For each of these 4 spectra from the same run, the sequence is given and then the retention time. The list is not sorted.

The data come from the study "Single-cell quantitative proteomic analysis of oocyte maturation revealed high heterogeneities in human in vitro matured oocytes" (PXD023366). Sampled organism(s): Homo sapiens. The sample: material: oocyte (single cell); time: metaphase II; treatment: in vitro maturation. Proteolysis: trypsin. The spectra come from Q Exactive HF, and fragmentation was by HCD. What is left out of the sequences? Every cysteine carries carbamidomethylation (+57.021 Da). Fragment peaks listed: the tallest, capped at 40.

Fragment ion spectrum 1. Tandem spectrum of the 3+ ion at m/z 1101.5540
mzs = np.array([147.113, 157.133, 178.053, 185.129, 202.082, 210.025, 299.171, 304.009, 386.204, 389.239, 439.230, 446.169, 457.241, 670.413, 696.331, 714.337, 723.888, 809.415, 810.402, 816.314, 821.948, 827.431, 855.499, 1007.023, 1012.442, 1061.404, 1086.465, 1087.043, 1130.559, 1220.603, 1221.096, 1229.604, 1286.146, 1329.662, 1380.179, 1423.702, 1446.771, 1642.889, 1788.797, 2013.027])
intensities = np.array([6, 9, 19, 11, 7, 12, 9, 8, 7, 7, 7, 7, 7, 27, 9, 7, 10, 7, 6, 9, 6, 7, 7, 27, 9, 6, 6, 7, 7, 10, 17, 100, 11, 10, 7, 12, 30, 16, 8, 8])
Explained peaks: {"y1": 147.113, "y3": 389.239, "y6": 670.413, "y8": 855.499, "y13": 1446.771, "y13(2+)": 723.888, "y15": 1642.889, "y15(2+)": 821.948, "y19": 2013.027, "y19(2+)": 1007.023, "y20(2+)": 1087.043, "y23(2+)": 1229.604, "y24(2+)": 1286.146, "y25(2+)": 1329.662, "y26(2+)": 1380.179, "y27(2+)": 1423.702, "b2": 185.129, "b3": 299.171, "b4": 386.204, "b5": 457.241, "b12": 1130.559, "y23-H2O(2+)": 1220.603, "y23-NH3(2+)": 1221.096, "b5-H2O": 439.230, "b8-H2O": 714.337, "b9-H2O": 827.431, "a2": 157.133, "int. NS": 202.082, "int. PTSC": 446.169}
Top candidate: ALNSASTSLPTSCPGSEPVPTHQQGQPALELK
Conf.: confident
tR = 40.8 min

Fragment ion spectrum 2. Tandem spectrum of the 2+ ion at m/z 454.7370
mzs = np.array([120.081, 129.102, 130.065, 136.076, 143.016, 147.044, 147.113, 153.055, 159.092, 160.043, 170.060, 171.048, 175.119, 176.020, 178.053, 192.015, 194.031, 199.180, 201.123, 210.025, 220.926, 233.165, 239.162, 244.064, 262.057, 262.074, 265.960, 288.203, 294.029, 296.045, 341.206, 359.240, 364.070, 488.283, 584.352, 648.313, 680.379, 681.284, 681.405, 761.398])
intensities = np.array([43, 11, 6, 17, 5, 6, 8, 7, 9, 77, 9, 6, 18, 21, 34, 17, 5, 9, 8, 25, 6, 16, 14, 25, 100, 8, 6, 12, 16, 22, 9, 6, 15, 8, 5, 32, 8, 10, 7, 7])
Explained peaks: {"y1": 175.119, "y2": 288.203, "y3": 359.240, "y4": 488.283, "y5": 648.313, "y6": 761.398, "a2": 233.165, "immonium F": 120.081}
Top candidate: FLCEALR
Conf.: confident
tR = 24.8 min

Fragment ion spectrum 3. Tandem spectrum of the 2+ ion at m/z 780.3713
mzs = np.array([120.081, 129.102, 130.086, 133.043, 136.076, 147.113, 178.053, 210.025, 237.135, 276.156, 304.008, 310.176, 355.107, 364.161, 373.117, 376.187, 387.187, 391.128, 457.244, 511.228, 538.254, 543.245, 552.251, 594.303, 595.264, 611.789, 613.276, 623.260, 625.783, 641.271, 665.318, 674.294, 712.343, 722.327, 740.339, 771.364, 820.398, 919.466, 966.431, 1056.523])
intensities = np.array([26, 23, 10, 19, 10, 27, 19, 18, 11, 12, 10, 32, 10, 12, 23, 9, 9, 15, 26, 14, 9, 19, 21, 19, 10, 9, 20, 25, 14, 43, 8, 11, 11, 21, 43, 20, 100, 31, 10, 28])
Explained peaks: {"y1": 147.113, "y2": 310.176, "y3": 457.244, "y4": 594.303, "y6": 820.398, "y7": 919.466, "y8": 1056.523, "y10(2+)": 665.318, "b3": 391.128, "b5": 641.271, "b6": 740.339, "b8": 966.431, "b9(2+)": 552.251, "b10(2+)": 625.783, "y1-H2O": 129.102, "y1-NH3": 130.086, "b3-H2O": 373.117, "b5-H2O": 623.260, "b6-H2O": 722.327, "b9-H2O(2+)": 543.245, "a5": 613.276, "a6": 712.343, "p-H2O(2+)": 771.364, "int. HV": 237.135, "int. PEH": 364.161, "int. PEHF": 511.228, "int. PEHFY": 674.294, "immonium F": 120.081, "immonium C(cam)": 133.043, "immonium Y": 136.076}
Top candidate: ETCLHVPEHFYK
Conf.: confident
tR = 18.5 min

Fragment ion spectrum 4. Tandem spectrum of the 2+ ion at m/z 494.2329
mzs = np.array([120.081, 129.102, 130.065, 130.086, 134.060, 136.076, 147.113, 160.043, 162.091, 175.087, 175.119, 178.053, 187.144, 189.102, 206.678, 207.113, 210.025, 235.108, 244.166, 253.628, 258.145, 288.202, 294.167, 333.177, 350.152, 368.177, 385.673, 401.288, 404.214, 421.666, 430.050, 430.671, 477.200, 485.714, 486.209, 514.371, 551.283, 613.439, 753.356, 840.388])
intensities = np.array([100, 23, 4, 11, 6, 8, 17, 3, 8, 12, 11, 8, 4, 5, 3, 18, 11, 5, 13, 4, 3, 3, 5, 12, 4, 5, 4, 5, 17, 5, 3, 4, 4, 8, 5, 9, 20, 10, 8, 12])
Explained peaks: {"y1": 147.113, "y3": 404.214, "y4": 551.283, "y6": 753.356, "y7": 840.388, "b2": 235.108, "y1-H2O": 129.102, "y1-NH3": 130.086, "y2-H2O": 258.145, "y6-H2O(2+)": 368.177, "a2": 207.113, "int. AMF": 350.152, "immonium F": 120.081}
Top candidate: FSAMFQEK
Conf.: confident
tR = 36.3 min